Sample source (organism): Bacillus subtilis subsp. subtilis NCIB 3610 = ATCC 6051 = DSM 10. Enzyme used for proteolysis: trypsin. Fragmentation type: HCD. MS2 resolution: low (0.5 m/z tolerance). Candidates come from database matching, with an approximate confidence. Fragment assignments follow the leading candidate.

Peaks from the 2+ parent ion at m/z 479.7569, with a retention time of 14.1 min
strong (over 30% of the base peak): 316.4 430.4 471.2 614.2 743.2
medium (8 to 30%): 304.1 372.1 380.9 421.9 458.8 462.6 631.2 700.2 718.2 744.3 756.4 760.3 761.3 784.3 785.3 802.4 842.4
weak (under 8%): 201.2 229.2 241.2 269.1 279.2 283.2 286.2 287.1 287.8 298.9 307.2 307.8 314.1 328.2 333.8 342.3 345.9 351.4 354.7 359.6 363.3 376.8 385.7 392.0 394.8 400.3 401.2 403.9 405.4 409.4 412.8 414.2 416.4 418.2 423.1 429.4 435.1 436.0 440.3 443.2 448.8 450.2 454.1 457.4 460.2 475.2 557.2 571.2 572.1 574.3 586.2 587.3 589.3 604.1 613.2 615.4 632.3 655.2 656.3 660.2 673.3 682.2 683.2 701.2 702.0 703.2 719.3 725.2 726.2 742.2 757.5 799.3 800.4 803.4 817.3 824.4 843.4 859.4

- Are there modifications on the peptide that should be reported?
  No, there is none to report.

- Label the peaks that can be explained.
  316.4  y(5)²⁺
743.2  y(6)-NH3
430.4  y(7)²⁺
614.2  y(5)-NH3
760.3  y(6)
784.3  b(7)
380.9  y(6)²⁺
842.4  y(7)-NH3
744.3  y(6)-NH3 M+1
785.3  b(7) M+1
631.2  y(5)
761.3  y(6) M+1
304.1  y(2)
615.4  y(5)-NH3 M+1
859.4  y(7)
328.2  b(3)
843.4  y(7)-NH3 M+1
742.2  y(6)-H2O
557.2  y(4)-NH3
443.2  y(3)-NH3
632.3  y(5) M+1

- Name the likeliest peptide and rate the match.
  VVEGNRER (confident, 99%)

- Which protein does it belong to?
  Large ribosomal subunit protein bL19 (rplS, O31742), residues 32 to 39.

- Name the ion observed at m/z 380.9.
  The ion y(6)²⁺ accounts for m/z 380.9: the last 6 residues (EGNRER), charge 2+.

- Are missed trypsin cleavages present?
  Yes, 1: after R6.